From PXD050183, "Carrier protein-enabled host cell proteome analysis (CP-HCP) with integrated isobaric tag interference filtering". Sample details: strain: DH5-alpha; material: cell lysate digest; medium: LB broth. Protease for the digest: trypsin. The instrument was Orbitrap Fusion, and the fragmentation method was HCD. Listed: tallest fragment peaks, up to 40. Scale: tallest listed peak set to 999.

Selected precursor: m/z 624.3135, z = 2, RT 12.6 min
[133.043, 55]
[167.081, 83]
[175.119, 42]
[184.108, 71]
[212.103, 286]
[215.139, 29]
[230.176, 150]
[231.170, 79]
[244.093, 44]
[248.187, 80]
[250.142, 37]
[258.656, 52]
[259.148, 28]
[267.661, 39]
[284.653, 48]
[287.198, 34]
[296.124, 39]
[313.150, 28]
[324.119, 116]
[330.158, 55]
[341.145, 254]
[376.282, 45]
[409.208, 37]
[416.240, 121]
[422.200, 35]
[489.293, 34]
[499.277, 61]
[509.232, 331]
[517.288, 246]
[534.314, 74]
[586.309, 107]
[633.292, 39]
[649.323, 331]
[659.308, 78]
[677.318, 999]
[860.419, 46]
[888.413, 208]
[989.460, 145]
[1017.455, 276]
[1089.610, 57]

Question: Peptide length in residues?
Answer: Peptide length = 9 residues.

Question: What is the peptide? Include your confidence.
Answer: (tmt)-GETC(cam)PNELV (confidence 0.99)

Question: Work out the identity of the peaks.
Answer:
231.170 → y2
287.198 → b1
416.240 → b2
517.288 → b3
677.318 → b4
888.413 → b6
1017.455 → b7
499.277 → b3-H2O
659.308 → b4-H2O
489.293 → a3
649.323 → a4
860.419 → a6
989.460 → a7
184.108 → internal-PN-CO
212.103 → internal-PN
244.093 → internal-NE
341.145 → internal-PNE
133.043 → imm. C(cam)